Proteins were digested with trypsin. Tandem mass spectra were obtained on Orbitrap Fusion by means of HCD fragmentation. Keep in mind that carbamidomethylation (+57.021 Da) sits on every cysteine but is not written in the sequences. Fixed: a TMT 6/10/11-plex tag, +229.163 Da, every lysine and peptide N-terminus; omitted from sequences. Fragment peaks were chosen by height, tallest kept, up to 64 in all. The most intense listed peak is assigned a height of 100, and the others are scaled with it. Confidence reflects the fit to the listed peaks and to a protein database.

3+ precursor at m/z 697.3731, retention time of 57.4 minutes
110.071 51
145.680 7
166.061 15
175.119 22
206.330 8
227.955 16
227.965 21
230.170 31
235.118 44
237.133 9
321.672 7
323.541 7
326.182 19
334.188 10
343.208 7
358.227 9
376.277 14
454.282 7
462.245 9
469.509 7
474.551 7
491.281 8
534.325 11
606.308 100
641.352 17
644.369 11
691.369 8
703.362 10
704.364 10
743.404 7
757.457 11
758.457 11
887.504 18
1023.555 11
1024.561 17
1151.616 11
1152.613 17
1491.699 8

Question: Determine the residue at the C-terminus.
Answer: R, that is, arginine.

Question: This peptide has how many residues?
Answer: Residue count: 16.

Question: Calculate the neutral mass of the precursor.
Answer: 2089.097 Da = 3 × (m/z − 1.00728).

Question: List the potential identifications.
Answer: FNDPHVQHELTSIPAR
Certainty: 99%

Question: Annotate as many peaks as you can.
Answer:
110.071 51 Imm-H
145.680 7 unknown
166.061 15 unknown
175.119 22 y1
206.330 8 unknown
227.955 16 unknown
227.965 21 unknown
230.170 31 intact tag
235.118 44 int PH
237.133 9 int HV
321.672 7 unknown
323.541 7 unknown
326.182 19 y3-NH3
334.188 10 int PHV
343.208 7 y3
358.227 9 unknown
376.277 14 unknown
454.282 7 unknown
462.245 9 int PHVQ
469.509 7 unknown
474.551 7 unknown
491.281 8 b2
534.325 11 unknown
606.308 100 b3
641.352 17 unknown
644.369 11 y6
691.369 8 prec-H2O+++
703.362 10 b4
704.364 10 unknown
743.404 7 unknown
757.457 11 y7
758.457 11 unknown
887.504 18 unknown
1023.555 11 y9
1024.561 17 unknown
1151.616 11 y10
1152.613 17 unknown
1491.699 8 unknown

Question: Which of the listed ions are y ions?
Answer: y1, y3, y6, y7, y9 and y10.

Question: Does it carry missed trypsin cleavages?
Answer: None.